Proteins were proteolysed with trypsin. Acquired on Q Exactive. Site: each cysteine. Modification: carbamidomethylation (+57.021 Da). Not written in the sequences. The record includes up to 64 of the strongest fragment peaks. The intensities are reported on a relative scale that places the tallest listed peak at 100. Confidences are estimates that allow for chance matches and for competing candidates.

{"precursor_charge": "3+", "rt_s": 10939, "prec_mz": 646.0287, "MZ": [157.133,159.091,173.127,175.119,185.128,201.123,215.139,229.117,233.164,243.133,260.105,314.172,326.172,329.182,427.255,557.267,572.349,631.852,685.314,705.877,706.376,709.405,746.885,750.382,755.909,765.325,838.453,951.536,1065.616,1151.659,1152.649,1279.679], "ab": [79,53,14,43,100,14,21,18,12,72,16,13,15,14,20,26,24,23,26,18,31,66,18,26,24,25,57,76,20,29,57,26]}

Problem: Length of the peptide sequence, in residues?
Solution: It contains 17 residues.

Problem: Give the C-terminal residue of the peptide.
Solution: Arginine, R.

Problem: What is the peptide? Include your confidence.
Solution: LALEVMQSIIEHGQVIR [firm, 99%]

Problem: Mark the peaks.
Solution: y1 = 175.119; y5 = 572.349; y6 = 709.405; y7 = 838.453; y8 = 951.536; y10 = 1151.659; y12^2 = 705.877; b2 = 185.128; b4 = 427.255; y11-17^2 = 631.852; a2 = 157.133; internal SI-28 = 173.127; internal SI = 201.123; internal LE-28 = 215.139; internal EV = 229.117; internal LE = 243.133; internal MQ = 260.105; internal ALE = 314.172; internal QSI = 329.182

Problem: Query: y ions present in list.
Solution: y1, y5, y6, y7, y8, y10 and y12.

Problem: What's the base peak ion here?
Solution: m/z 185.128 corresponds to b2, i.e. the first 2 residues (LA), charge 1+.

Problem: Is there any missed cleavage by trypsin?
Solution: None.

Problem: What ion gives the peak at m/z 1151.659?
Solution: Ion y10 is the peak at m/z 1151.659: the last 10 residues (SIIEHGQVIR), charge 1+.